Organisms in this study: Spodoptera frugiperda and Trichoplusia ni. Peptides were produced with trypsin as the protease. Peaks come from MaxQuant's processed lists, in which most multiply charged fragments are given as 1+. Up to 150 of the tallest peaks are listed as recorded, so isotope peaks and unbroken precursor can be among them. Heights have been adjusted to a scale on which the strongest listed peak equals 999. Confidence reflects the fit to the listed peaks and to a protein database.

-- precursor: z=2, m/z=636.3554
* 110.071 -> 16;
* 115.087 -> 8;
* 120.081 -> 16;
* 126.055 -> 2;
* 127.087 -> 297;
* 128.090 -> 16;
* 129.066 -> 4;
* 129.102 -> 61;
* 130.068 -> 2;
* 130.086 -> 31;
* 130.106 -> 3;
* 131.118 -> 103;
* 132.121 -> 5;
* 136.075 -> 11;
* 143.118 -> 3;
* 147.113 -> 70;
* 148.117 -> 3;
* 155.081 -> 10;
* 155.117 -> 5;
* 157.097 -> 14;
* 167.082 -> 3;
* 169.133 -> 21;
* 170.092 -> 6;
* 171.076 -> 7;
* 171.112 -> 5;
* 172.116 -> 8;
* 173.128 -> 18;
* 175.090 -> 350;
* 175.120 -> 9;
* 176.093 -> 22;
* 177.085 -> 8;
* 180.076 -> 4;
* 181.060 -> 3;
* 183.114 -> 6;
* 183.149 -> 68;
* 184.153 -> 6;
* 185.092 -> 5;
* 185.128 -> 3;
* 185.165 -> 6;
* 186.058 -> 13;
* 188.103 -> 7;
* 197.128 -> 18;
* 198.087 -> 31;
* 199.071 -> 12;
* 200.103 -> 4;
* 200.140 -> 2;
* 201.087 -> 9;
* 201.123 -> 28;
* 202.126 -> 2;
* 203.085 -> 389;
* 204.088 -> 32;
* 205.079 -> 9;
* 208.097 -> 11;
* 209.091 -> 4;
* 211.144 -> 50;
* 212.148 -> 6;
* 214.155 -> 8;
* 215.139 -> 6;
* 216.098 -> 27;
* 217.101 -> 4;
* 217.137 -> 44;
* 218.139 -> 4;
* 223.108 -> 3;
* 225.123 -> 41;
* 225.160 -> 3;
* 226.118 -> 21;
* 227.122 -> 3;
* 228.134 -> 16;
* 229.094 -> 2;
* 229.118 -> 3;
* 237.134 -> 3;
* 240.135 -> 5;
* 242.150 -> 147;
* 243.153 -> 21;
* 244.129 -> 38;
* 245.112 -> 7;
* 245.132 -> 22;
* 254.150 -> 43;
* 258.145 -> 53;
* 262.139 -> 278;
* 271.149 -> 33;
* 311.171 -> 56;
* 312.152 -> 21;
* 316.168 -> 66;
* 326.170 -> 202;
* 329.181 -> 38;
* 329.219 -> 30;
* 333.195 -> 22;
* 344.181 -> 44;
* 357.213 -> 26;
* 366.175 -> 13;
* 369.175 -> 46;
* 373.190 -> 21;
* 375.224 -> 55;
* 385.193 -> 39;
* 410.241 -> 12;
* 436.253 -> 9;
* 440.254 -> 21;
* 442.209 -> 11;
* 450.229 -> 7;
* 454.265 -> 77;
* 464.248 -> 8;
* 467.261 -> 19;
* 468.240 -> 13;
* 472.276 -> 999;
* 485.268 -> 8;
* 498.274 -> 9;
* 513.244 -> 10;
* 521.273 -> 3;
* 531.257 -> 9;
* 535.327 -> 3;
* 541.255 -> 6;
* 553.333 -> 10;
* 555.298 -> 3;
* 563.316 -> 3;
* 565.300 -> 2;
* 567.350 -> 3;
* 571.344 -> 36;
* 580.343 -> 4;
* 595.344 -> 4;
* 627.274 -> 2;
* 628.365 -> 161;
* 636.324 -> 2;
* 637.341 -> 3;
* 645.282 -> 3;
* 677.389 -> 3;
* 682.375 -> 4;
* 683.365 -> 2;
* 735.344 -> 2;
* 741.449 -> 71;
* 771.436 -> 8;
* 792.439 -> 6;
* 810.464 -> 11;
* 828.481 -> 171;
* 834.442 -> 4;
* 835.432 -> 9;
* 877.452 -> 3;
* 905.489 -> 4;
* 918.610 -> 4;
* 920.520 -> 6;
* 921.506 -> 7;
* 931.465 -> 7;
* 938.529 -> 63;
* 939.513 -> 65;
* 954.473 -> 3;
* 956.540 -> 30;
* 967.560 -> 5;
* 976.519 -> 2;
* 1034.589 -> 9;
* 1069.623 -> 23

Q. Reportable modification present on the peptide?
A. No, there is none to report.

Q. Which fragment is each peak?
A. 147.113 -> y1 +K, 262.139 -> y2 +D, 375.224 -> y3 +L, 472.276 -> y4 +P, 571.344 -> y5 +V, 628.365 -> y6 +G, 741.449 -> y7 +I, 828.481 -> y8 +S, 956.540 -> y9 +Q, 1069.623 -> y10 +L, 203.085 -> b2 +AM, 316.168 -> b3 +L, 531.257 -> b5 +QS, 129.102 -> y1-H2O, 130.086 -> y1-NH3, 244.129 -> y2-H2O, 245.112 -> y2-NH3, 357.213 -> y3-H2O, 454.265 -> y4-H2O, 553.333 -> y5-H2O, 810.464 -> y8-H2O, 938.529 -> y9-H2O, 939.513 -> y9-NH3, 513.244 -> b5-H2O, 175.090 -> a2, 143.118 -> int IG-CO, 157.097 -> int GV, 169.133 -> int VP-CO, 171.112 -> int IG, 173.128 -> int SI-CO, 183.114 -> int SI-H2O, 183.149 -> int PL-CO, 188.103 -> int QS-CO, 197.128 -> int VP, 198.087 -> int QS-H2O, 201.123 -> int SI, 211.144 -> int PL, 214.155 -> int LQ-CO, 216.098 -> int QS, 217.137 -> int ML-CO, 229.118 -> int LD, 240.135 -> int SIG-H2O, 242.150 -> int LQ, 245.132 -> int ML, 254.150 -> int GVP, 258.145 -> int SIG, 311.171 -> int LQS-H2O, 326.170 -> int PLD, 329.181 -> int LQS, 373.190 -> int MLQ, 130.106 -> y1-H2O 13C, 148.117 -> y1 13C, 176.093 -> a2 13C, 184.153 -> int PL-CO 13C, 202.126 -> int SI 13C, 204.088 -> b2 13C, 212.148 -> int PL 13C, 217.101 -> int QS 13C, 218.139 -> int ML-CO 13C, 243.153 -> int LQ 13C

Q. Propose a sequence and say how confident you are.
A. AMLQSIGVPLDK
Posterior probability: 0.99
Lower-ranked matches: none

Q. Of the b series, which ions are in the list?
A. b2, b3 and b5.

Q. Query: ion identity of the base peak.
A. m/z 472.276 = y4; the last 4 residues (PLDK), charge 1+.

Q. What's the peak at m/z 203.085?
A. The ion b2 accounts for m/z 203.085: the first 2 residues (AM), charge 1+.